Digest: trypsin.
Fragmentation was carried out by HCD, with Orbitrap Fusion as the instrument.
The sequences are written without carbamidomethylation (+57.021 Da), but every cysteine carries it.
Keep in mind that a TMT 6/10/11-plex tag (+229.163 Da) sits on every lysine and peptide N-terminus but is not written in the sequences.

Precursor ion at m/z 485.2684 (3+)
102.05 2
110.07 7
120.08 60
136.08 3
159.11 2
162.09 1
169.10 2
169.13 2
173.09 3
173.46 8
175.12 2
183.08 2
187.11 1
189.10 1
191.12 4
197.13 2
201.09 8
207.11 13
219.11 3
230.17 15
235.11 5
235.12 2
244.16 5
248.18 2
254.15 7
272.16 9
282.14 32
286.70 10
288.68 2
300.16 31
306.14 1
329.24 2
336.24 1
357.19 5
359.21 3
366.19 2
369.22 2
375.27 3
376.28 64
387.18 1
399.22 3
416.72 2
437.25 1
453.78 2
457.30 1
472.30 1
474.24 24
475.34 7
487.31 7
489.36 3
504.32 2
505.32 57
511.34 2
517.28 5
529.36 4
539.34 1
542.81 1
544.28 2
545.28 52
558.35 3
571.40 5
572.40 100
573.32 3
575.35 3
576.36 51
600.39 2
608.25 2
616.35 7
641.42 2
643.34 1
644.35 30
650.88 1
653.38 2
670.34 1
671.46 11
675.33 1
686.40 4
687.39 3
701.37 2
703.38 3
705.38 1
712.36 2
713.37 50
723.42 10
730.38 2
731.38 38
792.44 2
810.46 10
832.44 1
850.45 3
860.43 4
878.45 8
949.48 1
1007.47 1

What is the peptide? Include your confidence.
EDAVSFAEK (secure)

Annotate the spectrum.
mz,ion
102.05,imm(E)
120.08,imm(F)
159.11,internal VS-CO
169.10,internal VS-H2O
173.09,internal AE-CO
183.08,internal AE-H2O
187.11,internal VS
191.12,internal FA-CO
201.09,internal AE
207.11,internal SF-CO
219.11,internal FA
230.17,intact tag
235.11,internal SF
244.16,y2-H2O^2
288.68,y3^2
306.14,internal SFA
359.21,b1
376.28,y1
474.24,b2
487.31,y2-H2O
505.32,y2
517.28,a3
545.28,b3
558.35,y3-H2O
576.36,y3
616.35,a4
644.35,b4
703.38,a5
713.37,b5-H2O
723.42,y4
731.38,b5
792.44,y5-H2O
810.46,y5
850.45,a6
860.43,b6-H2O
878.45,b6
949.48,b7

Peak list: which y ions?
y1, y2, y3, y4 and y5.